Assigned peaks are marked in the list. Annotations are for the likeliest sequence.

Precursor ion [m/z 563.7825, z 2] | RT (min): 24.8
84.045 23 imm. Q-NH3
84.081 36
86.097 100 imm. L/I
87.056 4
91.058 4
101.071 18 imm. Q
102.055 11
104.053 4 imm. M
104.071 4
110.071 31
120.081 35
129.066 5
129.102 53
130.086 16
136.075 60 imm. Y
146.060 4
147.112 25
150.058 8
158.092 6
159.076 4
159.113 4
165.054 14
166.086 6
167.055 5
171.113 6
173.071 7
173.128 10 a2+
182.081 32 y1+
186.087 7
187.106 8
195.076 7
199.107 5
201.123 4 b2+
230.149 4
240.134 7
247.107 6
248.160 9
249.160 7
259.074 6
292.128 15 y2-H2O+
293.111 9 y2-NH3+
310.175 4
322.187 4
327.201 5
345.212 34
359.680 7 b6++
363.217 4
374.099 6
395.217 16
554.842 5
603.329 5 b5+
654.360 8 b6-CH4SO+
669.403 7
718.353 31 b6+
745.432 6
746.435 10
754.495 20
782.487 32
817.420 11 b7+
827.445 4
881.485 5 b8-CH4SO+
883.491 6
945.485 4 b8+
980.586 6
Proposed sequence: SLRVM[Oxidation]DVQY
Posterior probability: 99%
Also possible: n/a
PTMs: oxidation on M5
Chemical formula: C48H79N13O16S
Mass error: +1.4 ppm
Bond coverage: 5 of 8
Protein match: MHC class II transactivator (CIITA, P33076)
Precursor neutral mass: 1125.550 Da

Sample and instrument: Sampled organism(s): Homo sapiens. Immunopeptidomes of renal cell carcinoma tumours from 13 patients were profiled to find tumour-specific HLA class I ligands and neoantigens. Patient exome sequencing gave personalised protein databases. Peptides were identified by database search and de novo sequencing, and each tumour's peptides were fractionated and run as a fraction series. Sample details: material: kidney tumour tissue; clinical group: renal cell carcinoma; extract: HLA class I immunopeptides (W6/32 immunoprecipitation); fraction: 3. No protease was added before measurement. Analysis was carried out on Q Exactive HF.